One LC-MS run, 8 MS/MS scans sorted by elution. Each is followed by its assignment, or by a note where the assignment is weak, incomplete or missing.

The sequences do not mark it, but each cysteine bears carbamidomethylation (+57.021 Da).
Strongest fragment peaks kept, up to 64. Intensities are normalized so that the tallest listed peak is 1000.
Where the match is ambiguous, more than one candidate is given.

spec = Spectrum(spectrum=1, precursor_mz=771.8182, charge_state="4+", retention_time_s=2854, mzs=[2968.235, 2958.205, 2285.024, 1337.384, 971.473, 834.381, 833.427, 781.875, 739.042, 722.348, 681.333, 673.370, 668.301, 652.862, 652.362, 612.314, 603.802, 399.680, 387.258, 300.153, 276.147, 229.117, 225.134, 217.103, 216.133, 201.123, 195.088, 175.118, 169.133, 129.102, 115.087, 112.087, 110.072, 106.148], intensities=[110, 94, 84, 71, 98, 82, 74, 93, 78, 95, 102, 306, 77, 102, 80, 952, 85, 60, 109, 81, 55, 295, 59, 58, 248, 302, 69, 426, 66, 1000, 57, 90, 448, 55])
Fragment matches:
612.314	y11++
110.072	immonium H
175.118	y1
201.123	a2
229.117	b2
112.087	immonium R-NH3
603.802	y11-NH3++
300.153	b3
195.088	GH internal
Proposed sequence: IDAS(ph)KNEEDEGHSNSS(ph)PRHSEAATAQR at M+1
Posterior probability: 25%
Other possibilities: IDASKNEEDEGHS(ph)NSS(ph)PRHSEAATAQR at M+1 15%; IDASKNEEDEGHSNS(ph)S(ph)PRHSEAATAQR at M+1 10%; other 50%

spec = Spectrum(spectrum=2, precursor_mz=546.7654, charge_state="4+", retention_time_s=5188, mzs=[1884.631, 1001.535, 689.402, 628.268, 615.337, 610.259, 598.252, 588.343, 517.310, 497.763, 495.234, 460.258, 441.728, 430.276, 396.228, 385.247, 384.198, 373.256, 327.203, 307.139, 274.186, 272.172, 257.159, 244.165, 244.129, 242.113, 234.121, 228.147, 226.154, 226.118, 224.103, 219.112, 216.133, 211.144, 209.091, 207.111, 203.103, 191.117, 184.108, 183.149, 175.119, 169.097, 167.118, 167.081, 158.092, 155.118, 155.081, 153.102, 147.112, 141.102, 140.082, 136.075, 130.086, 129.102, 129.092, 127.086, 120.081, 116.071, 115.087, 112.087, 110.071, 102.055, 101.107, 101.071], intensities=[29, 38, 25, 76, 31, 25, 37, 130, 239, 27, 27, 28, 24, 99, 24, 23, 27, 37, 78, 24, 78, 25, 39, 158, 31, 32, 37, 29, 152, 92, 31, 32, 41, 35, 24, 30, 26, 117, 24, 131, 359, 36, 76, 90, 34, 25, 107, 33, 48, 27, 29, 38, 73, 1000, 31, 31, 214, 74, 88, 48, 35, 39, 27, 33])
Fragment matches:
175.119	y1
517.310	y5
588.343	y6
430.276	y4
226.118	TAA-H2O internal
274.186	y2
628.268	b6-H3PO4
112.087	immonium R-NH3
257.159	y2-NH3
102.055	immonium E
1001.535	y11
373.256	y3
158.092	y1-NH3
242.113	PGS internal
224.103	PGS-H2O internal
244.129	TAA internal
228.147	b2
101.107	immonium K
384.198	b4-H3PO4
Proposed sequence: RAS(ph)SEDTLNKPGSTAASGVVR at M+1
Posterior probability: 60%
Other possibilities: RASS(ph)EDTLNKPGSTAASGVVR at M+1 25%; RASS(ph)EDTLN(deam)KPGSTAASGVVR 10%

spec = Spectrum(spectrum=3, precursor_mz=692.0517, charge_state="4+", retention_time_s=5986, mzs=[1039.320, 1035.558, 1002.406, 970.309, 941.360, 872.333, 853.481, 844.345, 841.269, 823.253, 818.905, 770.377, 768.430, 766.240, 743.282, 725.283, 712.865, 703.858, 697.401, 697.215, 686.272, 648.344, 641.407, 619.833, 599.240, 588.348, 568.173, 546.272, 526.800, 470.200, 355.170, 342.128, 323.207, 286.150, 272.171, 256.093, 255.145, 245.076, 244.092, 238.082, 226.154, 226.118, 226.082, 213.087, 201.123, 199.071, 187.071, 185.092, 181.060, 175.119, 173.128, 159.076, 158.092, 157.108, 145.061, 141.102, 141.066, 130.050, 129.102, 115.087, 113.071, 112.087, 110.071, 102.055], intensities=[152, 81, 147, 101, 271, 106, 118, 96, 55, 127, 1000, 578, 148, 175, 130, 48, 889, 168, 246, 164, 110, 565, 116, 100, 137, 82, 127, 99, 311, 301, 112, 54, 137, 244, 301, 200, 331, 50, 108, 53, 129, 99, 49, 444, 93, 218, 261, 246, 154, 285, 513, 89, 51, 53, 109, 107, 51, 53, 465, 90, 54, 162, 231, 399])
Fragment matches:
818.905	y16++
712.865	y14++
770.377	y15++
648.344	y13++
173.128	SI-CO internal
213.087	PD internal
102.055	immonium E
255.145	y2-NH3
526.800	y10++
272.171	y2
470.200	b4-H3PO4
175.119	y1
187.071	GE internal
185.092	PD-CO internal
697.401	y6
286.150	b2
766.240	b6-H2O
703.858	y14-H2O++
697.215	b5
112.087	immonium R-NH3
768.430	y7
599.240	b5-H3PO4
568.173	b4
823.253	b7-H2O
355.170	b3-H3PO4
686.272	b6-H3PO4
145.061	SG internal
244.092	EGG internal
872.333	b8-H3PO4
970.309	b8
619.833	y12++
546.272	y16+++
226.118	PQ internal
201.123	SI internal
159.076	SA internal
1035.558	y10-NH3
841.269	b7
342.128	PDE internal
157.108	y1-H2O
141.066	SA-H2O internal
158.092	y1-NH3
245.076	DE internal
226.082	EGG-H2O internal
Proposed sequence: RES(ph)DESGESAPDEGGEGARAPQSIPR at M+1
Posterior probability: 99%

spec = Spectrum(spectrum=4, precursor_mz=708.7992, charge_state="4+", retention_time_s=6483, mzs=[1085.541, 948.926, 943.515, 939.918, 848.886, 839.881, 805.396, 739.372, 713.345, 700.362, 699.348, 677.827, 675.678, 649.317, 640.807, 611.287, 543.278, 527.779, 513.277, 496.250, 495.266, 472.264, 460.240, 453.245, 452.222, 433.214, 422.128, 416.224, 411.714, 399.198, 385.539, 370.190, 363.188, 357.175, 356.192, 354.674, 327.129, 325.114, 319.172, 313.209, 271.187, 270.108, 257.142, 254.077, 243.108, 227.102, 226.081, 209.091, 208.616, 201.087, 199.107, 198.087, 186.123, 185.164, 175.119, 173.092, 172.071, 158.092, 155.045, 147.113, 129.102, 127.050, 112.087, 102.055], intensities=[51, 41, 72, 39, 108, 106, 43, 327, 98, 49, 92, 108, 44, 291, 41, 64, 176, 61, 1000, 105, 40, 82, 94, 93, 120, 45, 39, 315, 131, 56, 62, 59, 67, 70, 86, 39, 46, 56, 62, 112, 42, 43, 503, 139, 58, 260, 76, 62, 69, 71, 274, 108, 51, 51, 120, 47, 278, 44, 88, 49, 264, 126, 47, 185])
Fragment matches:
513.277	y5
257.142	y5++
739.372	y7
416.224	y4
649.317	b12-H3PO4++
199.107	EP-CO internal
227.102	EP internal
102.055	immonium E
543.278	b10-H3PO4++
411.714	b7++
175.119	y1
313.209	b2
677.827	b13-H3PO4++
496.250	y5-NH3
713.345	b14-H3PO4++
460.240	b8++
201.087	AE internal
208.616	y4++
363.188	b6++
611.287	b5-NH3
319.172	y3
209.091	EP-H2O internal
370.190	y7++
399.198	y4-NH3
1085.541	b10-H3PO4
173.092	AE-CO internal
112.087	immonium R-NH3
158.092	y1-NH3
270.108	PDG internal
805.396	b7-NH3
495.266	y5-H2O
354.674	b6-NH3++
Proposed sequence: RREEGPPPPS(ph)PDGASS(ph)DAEPEPPSGR at M+1
Posterior probability: 50%
Other possibilities: RREEGPPPPS(ph)PDGAS(ph)SDAEPEPPSGR at M+1 45%

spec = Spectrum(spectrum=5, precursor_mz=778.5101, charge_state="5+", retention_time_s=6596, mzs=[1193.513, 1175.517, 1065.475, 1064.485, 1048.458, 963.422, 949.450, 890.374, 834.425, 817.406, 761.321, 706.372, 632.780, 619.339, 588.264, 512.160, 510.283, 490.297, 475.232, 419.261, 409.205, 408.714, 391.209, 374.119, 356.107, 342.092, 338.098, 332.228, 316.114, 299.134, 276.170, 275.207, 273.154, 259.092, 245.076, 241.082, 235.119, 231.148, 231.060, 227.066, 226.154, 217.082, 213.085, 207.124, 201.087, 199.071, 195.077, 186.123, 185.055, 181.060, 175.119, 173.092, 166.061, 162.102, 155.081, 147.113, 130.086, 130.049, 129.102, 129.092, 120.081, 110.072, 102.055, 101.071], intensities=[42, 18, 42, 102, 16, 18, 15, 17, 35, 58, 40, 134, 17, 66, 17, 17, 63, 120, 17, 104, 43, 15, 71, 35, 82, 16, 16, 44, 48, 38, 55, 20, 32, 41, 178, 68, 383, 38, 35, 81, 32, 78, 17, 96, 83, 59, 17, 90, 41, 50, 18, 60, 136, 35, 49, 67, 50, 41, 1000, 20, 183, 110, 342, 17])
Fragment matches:
129.102	y1-H2O
102.055	immonium E
120.081	immonium F
706.372	y7
490.297	y5
110.072	immonium H
419.261	y4
1064.485	y10
356.107	EDE-H2O internal
147.113	y1
619.339	y6
510.283	b4
817.406	y8-NH3
276.170	b2
130.086	y1-NH3
316.114	DEA internal
332.228	y3
409.205	y8-NH3++
1193.513	y11
834.425	y8
374.119	EDE internal
273.154	SGK internal
275.207	y2
1175.517	y11-H2O
475.232	y9++
101.071	immonium Q
588.264	y11-H2O++
632.780	y12++
890.374	b15-H3PO4++
949.450	y9
408.714	y8-H2O++
Proposed sequence: FKPHPS(ph)NM(ox)MSKLS(ph)SEDEEEDEAEDDQSEASGKK at M+1
Posterior probability: 15%
Other possibilities: FKPHPS(ph)NMM(ox)S(ph)KLSSEDEEEDEAEDDQSEASGKK at M+1 15%; FKPHPSNM(ox)MS(ph)KLS(ph)SEDEEEDEAEDDQSEASGKK at M+1 15%; FKPHPS(ph)NM(ox)MS(ph)KLSSEDEEEDEAEDDQSEASGKK at M+1 10%; other 45%

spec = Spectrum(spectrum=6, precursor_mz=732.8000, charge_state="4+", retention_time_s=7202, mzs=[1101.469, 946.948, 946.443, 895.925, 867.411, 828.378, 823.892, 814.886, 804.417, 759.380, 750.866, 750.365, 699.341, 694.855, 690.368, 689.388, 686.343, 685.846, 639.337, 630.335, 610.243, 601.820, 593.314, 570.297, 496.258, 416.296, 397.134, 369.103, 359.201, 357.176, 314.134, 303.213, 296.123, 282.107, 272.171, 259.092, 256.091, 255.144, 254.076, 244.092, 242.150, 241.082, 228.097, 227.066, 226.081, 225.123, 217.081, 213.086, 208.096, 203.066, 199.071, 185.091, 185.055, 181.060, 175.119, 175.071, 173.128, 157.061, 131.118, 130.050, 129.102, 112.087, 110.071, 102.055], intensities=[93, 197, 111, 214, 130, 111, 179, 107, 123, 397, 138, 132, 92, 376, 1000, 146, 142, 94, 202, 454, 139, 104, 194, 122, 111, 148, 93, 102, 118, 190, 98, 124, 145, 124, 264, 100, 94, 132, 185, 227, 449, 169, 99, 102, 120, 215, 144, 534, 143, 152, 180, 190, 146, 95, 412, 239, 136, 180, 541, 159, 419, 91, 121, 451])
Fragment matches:
690.368	y6
213.086	DP internal
630.335	y12-H3PO4++
102.055	immonium E
242.150	b2
175.119	y1
759.380	y7-H3PO4
694.855	y13-H3PO4++
272.171	y2
175.071	SS internal
244.092	QD internal
225.123	b2-NH3
895.925	y17-H3PO4++
946.948	y18-H3PO4++ isotope
593.314	y5
357.176	b3
185.091	SP internal
199.071	DT-H2O internal
157.061	SS-H2O internal
823.892	y15-H3PO4++
241.082	EE-H2O internal
203.066	DS internal
185.055	DS-H2O internal
296.123	PDT-H2O internal
217.081	DT internal
255.144	y2-NH3
867.411	y16-H3PO4++
110.071	immonium H
359.201	y3
946.443	y18-H3PO4++
496.258	y4
601.820	y11-H3PO4++
259.092	EE internal
314.134	PDT internal
1101.469	y20++
112.087	immonium R-NH3
Proposed sequence: LQDSS(ph)DPDTGSEEEGSSRLS(ph)PPHSPR at M+1
Posterior probability: 30%
Other possibilities: LQDS(ph)SDPDTGSEEEGSSRLS(ph)PPHSPR at M+1 25%; LQDSS(ph)DPDTGSEEEGS(ph)SRLSPPHSPR at M+1 10%; LQDS(ph)SDPDTGSEEEGS(ph)SRLSPPHSPR at M+1 10%; other 25%

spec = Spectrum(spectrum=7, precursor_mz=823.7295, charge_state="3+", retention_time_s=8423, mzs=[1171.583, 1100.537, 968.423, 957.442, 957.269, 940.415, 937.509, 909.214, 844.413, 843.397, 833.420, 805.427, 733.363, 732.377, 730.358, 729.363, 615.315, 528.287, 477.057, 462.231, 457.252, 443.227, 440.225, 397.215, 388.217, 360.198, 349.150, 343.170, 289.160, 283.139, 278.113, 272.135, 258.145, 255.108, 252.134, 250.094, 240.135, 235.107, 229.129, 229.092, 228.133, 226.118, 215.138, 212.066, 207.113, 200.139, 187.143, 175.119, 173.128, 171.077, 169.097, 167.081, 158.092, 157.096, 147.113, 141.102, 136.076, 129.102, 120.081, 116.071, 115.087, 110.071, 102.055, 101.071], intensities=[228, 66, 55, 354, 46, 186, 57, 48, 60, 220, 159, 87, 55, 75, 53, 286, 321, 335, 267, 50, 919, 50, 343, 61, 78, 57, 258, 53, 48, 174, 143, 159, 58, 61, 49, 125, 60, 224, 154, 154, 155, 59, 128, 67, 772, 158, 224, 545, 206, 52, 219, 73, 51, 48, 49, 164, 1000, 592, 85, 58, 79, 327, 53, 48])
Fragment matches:
136.076	immonium Y
457.252	y4
207.113	a2
175.119	y1
957.442	y9
440.225	y4-NH3
528.287	y5
615.315	y6
729.363	y7
349.150	b3
1171.583	y11
187.143	TL-CO internal
235.107	b2
843.397	y8
169.097	AP internal
940.415	y9-NH3
283.139	PAN internal
141.102	AP-CO internal
272.135	y2-NH3
833.420	b7
200.139	NL-CO internal
228.133	NL internal
229.092	NN internal
229.129	y4++
278.113	YN internal
215.138	TL internal
805.427	a7
732.377	b6
1100.537	b10-H3PO4
240.135	APA internal
360.198	y3
343.170	y3-NH3
158.092	y1-NH3
462.231	b4
443.227	TLNN internal
289.160	y2
Proposed sequence: AYNLNRTPS(ph)TVTLNNNSAPANR at M+1
Posterior probability: 65%
Other possibilities: AYNLNRTPST(ph)VTLNNNSAPANR at M+1 25%; AYNLNRT(ph)PSTVTLNNNSAPANR at M+1 5%

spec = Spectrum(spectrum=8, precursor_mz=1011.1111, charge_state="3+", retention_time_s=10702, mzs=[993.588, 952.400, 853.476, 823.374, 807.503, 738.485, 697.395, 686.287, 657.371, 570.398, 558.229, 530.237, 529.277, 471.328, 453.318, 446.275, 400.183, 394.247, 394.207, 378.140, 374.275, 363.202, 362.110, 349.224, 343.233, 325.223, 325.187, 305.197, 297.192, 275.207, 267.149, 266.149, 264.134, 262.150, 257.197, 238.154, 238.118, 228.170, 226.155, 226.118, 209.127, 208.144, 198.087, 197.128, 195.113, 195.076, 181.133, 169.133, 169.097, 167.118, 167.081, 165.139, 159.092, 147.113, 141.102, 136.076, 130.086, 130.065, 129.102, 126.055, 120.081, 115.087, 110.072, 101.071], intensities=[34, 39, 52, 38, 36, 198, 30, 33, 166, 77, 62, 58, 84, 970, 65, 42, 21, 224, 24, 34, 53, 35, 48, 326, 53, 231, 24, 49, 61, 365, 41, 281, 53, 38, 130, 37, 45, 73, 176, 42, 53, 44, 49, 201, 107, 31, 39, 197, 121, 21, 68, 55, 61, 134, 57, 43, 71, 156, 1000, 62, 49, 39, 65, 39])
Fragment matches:
129.102	y1-H2O
471.328	y4
275.207	y2
266.149	PPA internal
325.223	PVK internal
394.247	b4
738.485	y7
226.155	b2
657.371	b7-H3PO4
147.113	y1
257.197	y2-H2O
570.398	y5
130.086	y1-NH3
453.318	y4-H2O
558.229	PPS(ph)PV internal
159.092	immonium W
209.127	b2-NH3
374.275	y3
305.197	b3-H2O
362.110	PPS(ph) internal
208.144	b2-H2O
101.071	immonium Q
807.503	y8-H3PO4
363.202	PPAP internal
993.588	y9-H3PO4
686.287	PPS(ph)PVQ internal
325.187	PVQ internal
Proposed sequence: KPPAPPS(ph)PVQSQS(ph)PS(ph)TNWS(ph)PAVPVKK
Posterior probability: 25%
Other possibilities: KPPAPPS(ph)PVQS(ph)QS(ph)PSTNWS(ph)PAVPVKK 25%; KPPAPPS(ph)PVQSQS(ph)PST(ph)NWS(ph)PAVPVKK 15%; KPPAPPS(ph)PVQS(ph)QSPS(ph)TNWS(ph)PAVPVKK 5%; other 30%

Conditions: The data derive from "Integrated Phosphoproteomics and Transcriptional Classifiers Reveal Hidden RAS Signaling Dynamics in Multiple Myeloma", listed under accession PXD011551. The sample comes from Homo sapiens. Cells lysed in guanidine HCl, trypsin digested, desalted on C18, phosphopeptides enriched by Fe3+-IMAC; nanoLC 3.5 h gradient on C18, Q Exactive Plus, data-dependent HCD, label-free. The sample: health: multiple myeloma; strain: MM.1S; extract: phosphopeptide enrichment (Fe3+-IMAC). Proteolysis: trypsin. Note that the data were acquired on Q Exactive Plus with HCD fragmentation.